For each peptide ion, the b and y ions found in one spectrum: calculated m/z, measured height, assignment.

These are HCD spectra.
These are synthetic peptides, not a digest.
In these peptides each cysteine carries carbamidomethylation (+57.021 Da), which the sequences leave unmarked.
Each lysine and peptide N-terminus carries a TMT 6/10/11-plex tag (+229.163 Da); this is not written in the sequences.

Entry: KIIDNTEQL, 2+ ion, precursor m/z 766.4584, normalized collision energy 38
132.102   5 [y1]
260.160   6 [y2]
464.815   100 [b4^2]
521.837   39 [b5^2]
572.361   35 [b6^2]
587.428   17 [b1]
636.882   56 [b7^2]
700.512   8 [b2]
700.911   19 [b8^2]
813.596   4 [b3]
928.623   12 [b4]
1042.666   8 [b5]
1143.714   4 [b6]
1272.756   7 [b7]

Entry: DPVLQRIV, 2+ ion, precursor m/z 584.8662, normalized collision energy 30
231.170   5 [y2]
345.197   100 [b1]
387.271   2 [y3]
412.771   1 [y7^2]
442.250   1 [b2]
469.785   51 [b6^2]
515.330   2 [y4]
526.327   16 [b7^2]
541.318   15 [b3]
628.414   3 [y5]
654.402   13 [b4]
782.461   4 [b5]
824.535   56 [y7]

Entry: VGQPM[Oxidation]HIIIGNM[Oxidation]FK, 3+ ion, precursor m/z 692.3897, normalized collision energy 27
329.239   2 [b1]
335.693   2 [y3^2]
376.276   13 [y1]
392.715   2 [y4^2]
421.226   2 [y5^2]
448.237   91 [b6^2]
477.768   6 [y6^2]
504.779   100 [b7^2]
514.319   12 [b3]
523.344   15 [y2]
534.310   2 [y7^2]
561.321   80 [b8^2]
590.852   2 [y8^2]
617.863   33 [b9^2]
646.373   8 [b10^2]
659.381   6 [y9^2]
670.380   11 [y3]
703.395   7 [b11^2]
758.407   14 [b5]
776.912   5 [b12^2]
781.425   2 [y11^2]
784.422   10 [y4]
841.444   36 [y5]
850.447   2 [b13^2]
895.466   6 [b6]
954.528   23 [y6]
1008.550   2 [b7]
1067.612   19 [y7]
1180.696   3 [y8]

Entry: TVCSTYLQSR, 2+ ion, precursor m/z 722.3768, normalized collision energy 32
175.119   100 [y1]
262.151   20 [y2]
331.218   80 [b1]
390.210   10 [y3]
430.286   50 [b2]
503.294   20 [y4]
590.317   20 [b3]
666.357   30 [y5]
677.349   30 [b4]
767.405   20 [y6]
778.397   80 [b5]
854.437   30 [y7]
941.460   100 [b6]
1014.467   90 [y8]
1054.544   60 [b7]
1113.536   80 [y9]
1182.603   30 [b8]